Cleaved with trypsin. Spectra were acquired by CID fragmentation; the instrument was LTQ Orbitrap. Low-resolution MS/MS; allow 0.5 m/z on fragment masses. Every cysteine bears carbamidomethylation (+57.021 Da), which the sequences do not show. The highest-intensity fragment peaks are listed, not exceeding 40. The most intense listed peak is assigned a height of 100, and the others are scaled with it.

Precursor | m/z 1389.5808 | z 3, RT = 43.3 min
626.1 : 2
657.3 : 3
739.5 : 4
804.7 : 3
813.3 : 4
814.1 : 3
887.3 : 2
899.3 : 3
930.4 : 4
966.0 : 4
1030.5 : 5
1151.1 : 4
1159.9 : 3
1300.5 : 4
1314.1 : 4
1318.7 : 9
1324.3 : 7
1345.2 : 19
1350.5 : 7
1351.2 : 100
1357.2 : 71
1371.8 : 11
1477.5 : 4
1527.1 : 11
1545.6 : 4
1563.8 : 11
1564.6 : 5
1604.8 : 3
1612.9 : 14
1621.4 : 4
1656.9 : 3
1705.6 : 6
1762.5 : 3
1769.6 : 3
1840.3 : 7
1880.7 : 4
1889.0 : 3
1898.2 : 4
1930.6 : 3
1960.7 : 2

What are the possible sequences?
{"ESQSVLIADGDGS[+79.9663]EVS[+79.9663]DEEEASFPSEERKPGAGEDTPR": "98%"}

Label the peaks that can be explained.
899.3 [y9], 930.4 [y17^2+], 966.0 [y18^2+], 1030.5 [y19^2+], 1300.5 [y23^2+], 1350.5 [y24^2+], 1527.1 [y27^2+], 1612.9 [y29^2+], 1705.6 [y31^2+], 1762.5 [y32^2+], 1840.3 [b34^2+], 1477.5 [y27-H3PO4^2+], 1563.8 [y29-H3PO4^2+], 1621.4 [y30-H3PO4^2+], 1656.9 [y31-H3PO4^2+], 739.5 [b7-H2O], 1880.7 [b18-H3PO4], 1960.7 [b18-H2O], 1889.0 [b35-H2O^2+], 1357.2 [prec-H3PO4^3+]

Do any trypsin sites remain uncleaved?
Yes; the enzyme missed 1, after R28.

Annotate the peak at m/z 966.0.
m/z 966.0 is identified as y18^2+, representing the last 18 residues (ASFPSEERKPGAGEDTPR), charge 2+.

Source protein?
Cyclin-G-associated kinase (Gak, Q99KY4), residues 812 to 849.

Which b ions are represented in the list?
b34.